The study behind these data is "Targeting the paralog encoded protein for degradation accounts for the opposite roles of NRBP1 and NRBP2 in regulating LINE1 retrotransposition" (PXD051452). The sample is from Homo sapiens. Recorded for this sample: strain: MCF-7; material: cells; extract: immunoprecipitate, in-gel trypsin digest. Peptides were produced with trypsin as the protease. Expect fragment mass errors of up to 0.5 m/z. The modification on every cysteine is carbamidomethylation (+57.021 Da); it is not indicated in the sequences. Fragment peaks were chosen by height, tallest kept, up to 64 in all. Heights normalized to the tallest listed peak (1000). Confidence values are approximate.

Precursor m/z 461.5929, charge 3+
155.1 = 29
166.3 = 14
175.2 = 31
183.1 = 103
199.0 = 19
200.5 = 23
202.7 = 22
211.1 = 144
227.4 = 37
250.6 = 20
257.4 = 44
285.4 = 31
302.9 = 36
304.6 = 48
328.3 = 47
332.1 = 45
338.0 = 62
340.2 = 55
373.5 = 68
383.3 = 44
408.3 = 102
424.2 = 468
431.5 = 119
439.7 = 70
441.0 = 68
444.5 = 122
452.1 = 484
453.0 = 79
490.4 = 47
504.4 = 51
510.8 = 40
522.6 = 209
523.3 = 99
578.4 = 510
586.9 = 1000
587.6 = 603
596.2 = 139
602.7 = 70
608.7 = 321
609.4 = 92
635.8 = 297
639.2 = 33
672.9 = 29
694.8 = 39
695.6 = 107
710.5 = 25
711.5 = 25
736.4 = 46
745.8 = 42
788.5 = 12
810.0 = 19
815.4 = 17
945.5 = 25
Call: [+26.0157]-LAEVEAALEKQR
Reliability: weak
Other contenders: none found
Precursor neutral mass: 1381.757 Da
Peak labels: y10++ 586.9, y9++ 522.6, b2 211.1, b11-H2O++ 596.2, y3 431.5, a2 183.1, y7++ 408.3, b3 340.2, b6 639.2, y1 175.2, b7 710.5, y7 815.4